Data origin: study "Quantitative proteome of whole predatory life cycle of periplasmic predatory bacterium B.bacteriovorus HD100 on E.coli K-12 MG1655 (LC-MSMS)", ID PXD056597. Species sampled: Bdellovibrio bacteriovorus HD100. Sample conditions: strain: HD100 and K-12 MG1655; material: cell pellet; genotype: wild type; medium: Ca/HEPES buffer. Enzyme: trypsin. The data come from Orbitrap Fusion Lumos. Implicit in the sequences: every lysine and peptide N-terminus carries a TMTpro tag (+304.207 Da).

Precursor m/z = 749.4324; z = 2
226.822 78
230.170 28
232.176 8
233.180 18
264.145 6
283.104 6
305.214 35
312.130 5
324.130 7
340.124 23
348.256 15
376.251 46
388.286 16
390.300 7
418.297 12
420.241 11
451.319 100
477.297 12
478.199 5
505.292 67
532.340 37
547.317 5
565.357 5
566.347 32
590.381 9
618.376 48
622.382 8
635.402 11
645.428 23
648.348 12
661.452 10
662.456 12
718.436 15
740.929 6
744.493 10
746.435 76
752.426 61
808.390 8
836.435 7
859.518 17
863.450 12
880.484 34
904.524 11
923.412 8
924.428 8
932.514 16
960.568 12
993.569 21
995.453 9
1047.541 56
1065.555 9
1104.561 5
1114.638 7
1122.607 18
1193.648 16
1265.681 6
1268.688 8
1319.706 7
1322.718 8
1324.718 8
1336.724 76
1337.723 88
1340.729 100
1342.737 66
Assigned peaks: cleaved tag at 305.214, a1+ at 348.256, b1+ at 376.251, y1+ at 451.319, a2+ at 477.297, b2+ at 505.292, y2+ at 566.347, a3+ at 590.381, b3+ at 618.376, a4+ at 718.436, b4+ at 746.435, y3+ at 752.426, y4-NH3+ at 863.450, y4+ at 880.484, a5+ at 904.524, b5+ at 932.514, y5+ at 993.569, b6+ at 1047.541, y6+ at 1122.607
Rank 1: AELQWDK
How sure: 70%
Alternatives: AEIQWDK (confidence 30%)
The I/L forms fit the peaks equally well.